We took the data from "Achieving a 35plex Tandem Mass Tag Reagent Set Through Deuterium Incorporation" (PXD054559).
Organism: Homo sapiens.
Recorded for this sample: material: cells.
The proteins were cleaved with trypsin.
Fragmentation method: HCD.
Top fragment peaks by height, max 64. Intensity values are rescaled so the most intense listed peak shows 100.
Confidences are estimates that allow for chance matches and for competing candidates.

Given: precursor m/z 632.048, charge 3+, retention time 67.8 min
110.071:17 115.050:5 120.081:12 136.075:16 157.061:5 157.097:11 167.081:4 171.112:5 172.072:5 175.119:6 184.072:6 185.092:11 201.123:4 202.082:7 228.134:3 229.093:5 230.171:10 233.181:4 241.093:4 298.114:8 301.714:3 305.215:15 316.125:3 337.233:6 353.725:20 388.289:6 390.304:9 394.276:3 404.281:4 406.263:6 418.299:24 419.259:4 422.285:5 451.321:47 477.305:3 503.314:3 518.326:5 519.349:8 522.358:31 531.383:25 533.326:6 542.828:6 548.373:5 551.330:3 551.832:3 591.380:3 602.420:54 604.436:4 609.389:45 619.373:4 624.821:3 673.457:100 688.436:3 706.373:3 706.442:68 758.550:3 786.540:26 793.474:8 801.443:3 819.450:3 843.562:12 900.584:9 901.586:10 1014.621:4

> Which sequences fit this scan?
(tmtpro)-LLAALGGNSSPSAK(tmtpro) (confidence 0.99)

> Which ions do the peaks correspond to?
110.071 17 n/a
115.050 5 int. GG
120.081 12 n/a
136.075 16 n/a
157.061 5 n/a
157.097 11 int. SP-CO
167.081 4 int. SP-H2O
171.112 5 int. LG
172.072 5 int. GN
175.119 6 n/a
184.072 6 int. NS-H2O
185.092 11 int. SP
201.123 4 n/a
202.082 7 int. NS
228.134 3 int. LGG
229.093 5 int. GGN
230.171 10 n/a
233.181 4 n/a
241.093 4 n/a
298.114 8 n/a
301.714 3 n/a
305.215 15 tag ion
316.125 3 int. GGNS
337.233 6 n/a
353.725 20 y4²⁺
388.289 6 n/a
390.304 9 a1
394.276 3 n/a
404.281 4 n/a
406.263 6 n/a
418.299 24 b1
419.259 4 n/a
422.285 5 n/a
451.321 47 y1
477.305 3 n/a
503.314 3 n/a
518.326 5 n/a
519.349 8 n/a
522.358 31 y2
531.383 25 b2
533.326 6 n/a
542.828 6 n/a
548.373 5 n/a
551.330 3 n/a
551.832 3 n/a
591.380 3 y3-H2O
602.420 54 b3
604.436 4 n/a
609.389 45 y3
619.373 4 n/a
624.821 3 n/a
673.457 100 b4
688.436 3 y4-H2O
706.373 3 n/a
706.442 68 y4
758.550 3 a5
786.540 26 b5
793.474 8 y5
801.443 3 n/a
819.450 3 n/a
843.562 12 b6
900.584 9 b7
901.586 10 b7 M+1
1014.621 4 b8

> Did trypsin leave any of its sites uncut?
No missed cleavages.

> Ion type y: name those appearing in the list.
y1, y2, y3, y4 and y5.

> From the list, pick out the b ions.
b1, b2, b3, b4, b5, b6, b7 and b8.

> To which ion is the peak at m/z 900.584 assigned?
It is b7 at m/z 900.584: the first 7 residues (LLAALGG), charge 1+.